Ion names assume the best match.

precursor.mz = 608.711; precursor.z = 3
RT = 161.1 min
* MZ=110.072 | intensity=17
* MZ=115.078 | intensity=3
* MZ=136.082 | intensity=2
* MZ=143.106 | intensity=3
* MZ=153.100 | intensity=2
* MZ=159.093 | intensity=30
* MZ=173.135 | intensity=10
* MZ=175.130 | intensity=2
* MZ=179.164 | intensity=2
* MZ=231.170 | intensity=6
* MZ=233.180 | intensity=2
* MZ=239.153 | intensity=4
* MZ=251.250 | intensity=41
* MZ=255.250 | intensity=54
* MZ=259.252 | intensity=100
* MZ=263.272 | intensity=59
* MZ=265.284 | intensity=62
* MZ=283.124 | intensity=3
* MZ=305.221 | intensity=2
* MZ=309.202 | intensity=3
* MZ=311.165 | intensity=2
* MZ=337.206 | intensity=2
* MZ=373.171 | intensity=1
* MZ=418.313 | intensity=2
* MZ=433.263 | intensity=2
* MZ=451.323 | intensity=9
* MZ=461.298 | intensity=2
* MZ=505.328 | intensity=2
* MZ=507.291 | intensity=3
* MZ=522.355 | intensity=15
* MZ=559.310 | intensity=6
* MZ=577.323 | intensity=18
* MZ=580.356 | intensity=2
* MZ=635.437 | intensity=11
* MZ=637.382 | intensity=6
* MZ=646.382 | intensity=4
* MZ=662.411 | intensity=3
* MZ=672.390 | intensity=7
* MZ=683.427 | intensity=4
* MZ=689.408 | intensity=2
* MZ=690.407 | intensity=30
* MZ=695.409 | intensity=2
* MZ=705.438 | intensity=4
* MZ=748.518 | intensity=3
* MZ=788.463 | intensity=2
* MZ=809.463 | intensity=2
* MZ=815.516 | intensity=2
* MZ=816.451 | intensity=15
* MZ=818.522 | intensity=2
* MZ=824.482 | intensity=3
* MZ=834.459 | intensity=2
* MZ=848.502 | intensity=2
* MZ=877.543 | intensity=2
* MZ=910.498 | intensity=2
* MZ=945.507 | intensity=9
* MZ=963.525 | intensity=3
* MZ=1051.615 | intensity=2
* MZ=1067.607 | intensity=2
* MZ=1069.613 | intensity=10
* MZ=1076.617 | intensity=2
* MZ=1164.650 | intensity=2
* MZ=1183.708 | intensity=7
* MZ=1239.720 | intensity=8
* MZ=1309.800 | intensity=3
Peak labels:
y_1+ +K[+304.2071]	451.32
y_2+ +A	522.36
y_3+ +I	635.44
y_4+ +I	748.52
b_3+ +[+304.2071]-NGT	577.32
b_4+ +L	690.41
b_6+ +WS	963.53
b_7+ +L	1076.62
y_2-NH3+	505.33
b_3-H2O+	559.31
b_4-H2O+	672.39
b_6-H2O+	945.51
a_4+	662.41
Imm-W	159.09
Suggested sequence: [+304.2071]-NGTLWSLIIAK[+304.2071]
Conf.: 99%
Modified residues: a TMTpro tag on the N-terminus and a TMTpro tag on K11
Formula: C73[13C]14H144N16[15N]4O21
Monoisotopic mass: 1823.1166 Da
Backbone bonds with an ion: 7 of 10

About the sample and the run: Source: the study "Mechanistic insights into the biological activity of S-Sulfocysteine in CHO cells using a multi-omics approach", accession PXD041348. organism=Cricetulus griseus. The sample: run type: fraction series; strain: CHO-K1 GS; material: cells; extract: tryptic peptides, high pH reversed-phase fraction; fraction: fraction 4. The digest was prepared with trypsin. Instrument: timsTOF Pro.